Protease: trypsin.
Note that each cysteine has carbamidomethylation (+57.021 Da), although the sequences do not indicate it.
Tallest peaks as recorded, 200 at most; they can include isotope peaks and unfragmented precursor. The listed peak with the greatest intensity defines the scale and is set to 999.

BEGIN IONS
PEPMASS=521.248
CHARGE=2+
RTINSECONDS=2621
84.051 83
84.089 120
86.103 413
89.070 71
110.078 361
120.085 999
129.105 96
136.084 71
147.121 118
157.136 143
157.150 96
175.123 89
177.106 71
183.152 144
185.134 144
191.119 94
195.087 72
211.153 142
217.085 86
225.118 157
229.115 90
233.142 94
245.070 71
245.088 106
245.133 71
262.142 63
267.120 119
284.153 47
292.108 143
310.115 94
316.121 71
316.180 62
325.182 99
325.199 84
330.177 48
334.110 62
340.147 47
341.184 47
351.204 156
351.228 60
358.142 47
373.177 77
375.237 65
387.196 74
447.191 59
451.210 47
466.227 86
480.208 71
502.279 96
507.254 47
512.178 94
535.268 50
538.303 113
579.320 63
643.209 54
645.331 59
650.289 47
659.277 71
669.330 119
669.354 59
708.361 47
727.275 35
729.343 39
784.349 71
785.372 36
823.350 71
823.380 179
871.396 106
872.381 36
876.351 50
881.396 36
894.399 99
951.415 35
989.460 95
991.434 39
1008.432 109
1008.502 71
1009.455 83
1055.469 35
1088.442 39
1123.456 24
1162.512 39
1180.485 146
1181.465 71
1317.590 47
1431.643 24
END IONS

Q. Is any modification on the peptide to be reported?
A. No modifications to list.

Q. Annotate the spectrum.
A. y3 +GFK at 351.204; y4 +D at 466.227; y5 +L at 579.320; y6 +E at 708.361; y7 +D at 823.380; y8 +A at 894.399; y1-H2O at 129.105; b3-H2O at 316.121; a1 at 120.085; a2 at 191.119

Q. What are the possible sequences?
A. FADELDGFK
Match confidence: 99%
Runners-up: n/a
Likely interfering peptide: ALAAPLNIHGDHSDMYLSR [z=4] - y3 at 375.237; y4 at 538.303; y5 at 669.330; y7 at 871.396